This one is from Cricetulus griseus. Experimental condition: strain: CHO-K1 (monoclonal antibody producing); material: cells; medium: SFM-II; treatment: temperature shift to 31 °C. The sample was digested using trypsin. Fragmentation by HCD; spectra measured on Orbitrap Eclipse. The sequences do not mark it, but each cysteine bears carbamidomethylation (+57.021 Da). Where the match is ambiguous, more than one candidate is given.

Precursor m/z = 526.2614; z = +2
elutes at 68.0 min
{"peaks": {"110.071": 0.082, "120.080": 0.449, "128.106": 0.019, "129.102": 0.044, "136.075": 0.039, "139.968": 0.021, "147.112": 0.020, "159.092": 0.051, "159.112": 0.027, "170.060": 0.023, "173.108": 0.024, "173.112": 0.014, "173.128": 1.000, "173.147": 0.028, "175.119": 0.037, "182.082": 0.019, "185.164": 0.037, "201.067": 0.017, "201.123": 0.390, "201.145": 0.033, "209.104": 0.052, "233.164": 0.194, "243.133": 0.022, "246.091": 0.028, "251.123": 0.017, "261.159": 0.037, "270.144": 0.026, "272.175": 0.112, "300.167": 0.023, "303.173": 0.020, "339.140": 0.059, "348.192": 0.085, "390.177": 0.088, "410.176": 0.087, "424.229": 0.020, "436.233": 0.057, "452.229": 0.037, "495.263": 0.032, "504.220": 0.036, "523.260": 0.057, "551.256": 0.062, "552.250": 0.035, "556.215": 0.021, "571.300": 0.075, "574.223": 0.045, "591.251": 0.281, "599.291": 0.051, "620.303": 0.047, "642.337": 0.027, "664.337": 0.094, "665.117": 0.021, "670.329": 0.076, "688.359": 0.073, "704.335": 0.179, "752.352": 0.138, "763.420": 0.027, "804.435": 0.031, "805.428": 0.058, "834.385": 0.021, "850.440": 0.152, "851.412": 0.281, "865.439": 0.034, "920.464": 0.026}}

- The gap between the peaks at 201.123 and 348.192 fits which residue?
  The match is phenylalanine (F): gap 147.069, residue mass 147.068.

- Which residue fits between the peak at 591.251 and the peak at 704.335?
  A gap of 113.084 fits leucine or isoleucine (L/I), residue mass 113.084.

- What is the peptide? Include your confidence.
  SLFISNHAY, probability 0.99

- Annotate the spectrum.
  110.071 (imm H), 120.080 (imm F), 136.075 (imm Y), 173.128 (a2), 182.082 (y1), 201.123 (b2), 209.104 (HA internal), 233.164 (LF-CO internal), 261.159 (LF internal), 339.140 (SNH internal), 348.192 (b3), 390.177 (y3), 410.176 (SNHA internal), 452.229 (ISNH internal), 504.220 (y4), 574.223 (y5-NH3), 591.251 (y5), 704.335 (y6), 834.385 (y7-NH3), 851.412 (y7)

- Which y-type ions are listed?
  y1, y3, y4, y5, y6 and y7.

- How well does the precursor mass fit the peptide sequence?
  The theoretical m/z is 526.2640, which gives an error of -4.9 ppm.

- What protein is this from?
  Fructose-bisphosphate aldolase (Aldoa, A0A061IB69), residues 410 to 418.